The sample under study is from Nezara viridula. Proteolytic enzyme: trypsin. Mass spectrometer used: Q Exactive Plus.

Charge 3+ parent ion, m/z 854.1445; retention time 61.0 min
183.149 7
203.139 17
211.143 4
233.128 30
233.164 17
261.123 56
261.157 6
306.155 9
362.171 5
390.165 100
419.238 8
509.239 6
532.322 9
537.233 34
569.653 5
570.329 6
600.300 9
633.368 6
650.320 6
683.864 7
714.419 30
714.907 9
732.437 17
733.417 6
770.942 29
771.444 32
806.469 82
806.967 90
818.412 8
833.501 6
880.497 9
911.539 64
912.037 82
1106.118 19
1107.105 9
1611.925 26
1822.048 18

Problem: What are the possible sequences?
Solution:
1. PAHLITVKEPPIMLAPIPYEFIA (high, 99%)

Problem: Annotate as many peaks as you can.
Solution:
* 203.139 = y2
* 306.155 = b3
* 419.238 = b4
* 532.322 = b5
* 633.368 = b6
* 732.437 = b7
* 770.942 = b14 2+
* 1611.925 = b15
* 806.469 = b15 2+
* 1822.048 = b17
* 911.539 = b17 2+
* 1106.118 = b20 2+
* 390.165 = internal PYE
* 537.233 = internal PYEF
* 600.300 = internal PIPYE
* 650.320 = internal PYEFI
* 771.444 = b14 2+ 13C
* 806.967 = b15 2+ 13C
* 912.037 = b17 2+ 13C

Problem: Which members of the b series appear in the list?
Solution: b3, b4, b5, b6, b7, b14, b15, b17 and b20.

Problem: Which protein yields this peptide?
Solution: Large ribosomal subunit protein eL21 (NEZAVI_LOCUS3645, A0A9P0H3L7), residues 137 to 159.

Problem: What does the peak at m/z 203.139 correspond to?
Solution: m/z 203.139 is labelled y2, which refers to the last 2 residues (IA), charge 1+.